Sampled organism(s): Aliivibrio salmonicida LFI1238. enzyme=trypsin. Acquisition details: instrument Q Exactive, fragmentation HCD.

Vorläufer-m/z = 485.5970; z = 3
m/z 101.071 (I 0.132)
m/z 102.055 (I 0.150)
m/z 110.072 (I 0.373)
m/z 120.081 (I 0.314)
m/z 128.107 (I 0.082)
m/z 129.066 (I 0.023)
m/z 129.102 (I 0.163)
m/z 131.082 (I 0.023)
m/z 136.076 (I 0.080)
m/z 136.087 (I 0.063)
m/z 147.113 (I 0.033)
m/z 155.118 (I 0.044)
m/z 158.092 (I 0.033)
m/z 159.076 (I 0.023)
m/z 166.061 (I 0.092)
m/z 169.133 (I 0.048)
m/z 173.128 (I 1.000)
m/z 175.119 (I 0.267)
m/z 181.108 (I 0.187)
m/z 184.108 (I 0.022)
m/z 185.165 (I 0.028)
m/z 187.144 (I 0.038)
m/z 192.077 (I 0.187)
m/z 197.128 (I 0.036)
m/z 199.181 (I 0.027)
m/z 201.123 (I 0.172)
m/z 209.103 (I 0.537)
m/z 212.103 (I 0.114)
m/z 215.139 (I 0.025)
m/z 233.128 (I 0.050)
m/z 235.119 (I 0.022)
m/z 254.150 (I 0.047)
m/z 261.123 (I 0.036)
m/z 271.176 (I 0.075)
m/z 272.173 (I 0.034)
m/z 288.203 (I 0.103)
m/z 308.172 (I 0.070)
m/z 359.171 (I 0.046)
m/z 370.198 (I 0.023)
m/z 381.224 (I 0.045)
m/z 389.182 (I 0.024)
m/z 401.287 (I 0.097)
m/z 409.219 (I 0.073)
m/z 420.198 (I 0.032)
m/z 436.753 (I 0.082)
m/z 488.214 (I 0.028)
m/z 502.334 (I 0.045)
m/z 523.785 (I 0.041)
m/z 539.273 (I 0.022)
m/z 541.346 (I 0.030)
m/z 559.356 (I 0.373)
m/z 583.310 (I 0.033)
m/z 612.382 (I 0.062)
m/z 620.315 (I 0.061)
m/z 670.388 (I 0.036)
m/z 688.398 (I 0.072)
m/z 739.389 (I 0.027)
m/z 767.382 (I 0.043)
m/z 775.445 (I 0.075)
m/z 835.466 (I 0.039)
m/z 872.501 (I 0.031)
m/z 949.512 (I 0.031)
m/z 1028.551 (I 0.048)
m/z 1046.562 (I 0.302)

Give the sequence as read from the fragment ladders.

For the precursor at m/z 485.5970 in charge state 3+, the neutral mass is 1453.769 Da.

The y ladder begins at 19.018 (water plus a proton) and is read from the C-terminus:
y1 175.119: +156.101 = R
y2 288.203: +113.084 = L/I
y3 401.287: +113.084 = L/I
y4 502.334: +101.047 = T
y5 559.356: +57.022 = G
y6 688.398: +129.042 = E
y7 835.466: +147.068 = F
y8 949.512: +114.046 = N
y9 1046.562: +97.050 = P
Gap from the last y ion to MH+: 408.21 = residues not identified by this step

b ions read from the N-terminal end; the starting point is a proton (1.007):
b2 201.123: +200.116 = a gap (could be L/I + S, or T + V, in either order)
b4 409.219: +208.096 = a gap (could be A + H, in either order)
b6 620.315: +211.096 = a gap (could be N + P, in either order)
b7 767.382: +147.067 = F

Sequence with mass gaps: {200.116}{208.096}PNFEGTLLR. Each L may be isoleucine.

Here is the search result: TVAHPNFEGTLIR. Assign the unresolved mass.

- TV: calculated 200.116, observed 200.116
- AH: calculated 208.096, observed 208.096
Calculated mass 1453.768 Da; observed 1453.769 Da.

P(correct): 99%
Fragment ions: {"y1 +R": 175.119, "y2 +I": 288.203, "y3 +L": 401.287, "y4 +T": 502.334, "y5 +G": 559.356, "y6 +E": 688.398, "y7 +F": 835.466, "y8 +N": 949.512, "y9 +P": 1046.562, "y9(2+)": 523.785, "b2 +TV": 201.123, "b4 +AH": 409.219, "b6 +PN": 620.315, "b7 +F": 767.382, "y1-NH3": 158.092, "y2-NH3": 271.176, "y5-H2O": 541.346, "y6-H2O": 670.388, "y9-H2O": 1028.551, "y10-H2O(2+)": 583.310, "b3-H2O": 254.150, "a2": 173.128, "a4": 381.224, "a7": 739.389, "int GT-CO": 131.082, "int GT": 159.076, "int AH-CO": 181.108, "int PN-CO": 184.108, "int TL-CO": 187.144, "int TL-H2O": 197.128, "int AH": 209.103, "int PN": 212.103, "int TL": 215.139, "int HP": 235.119, "int VAH": 308.172, "int PNF": 359.171, "int AHPN": 420.198, "int PNFE": 488.214, "immonium E": 102.055, "immonium H": 110.072, "immonium F": 120.081}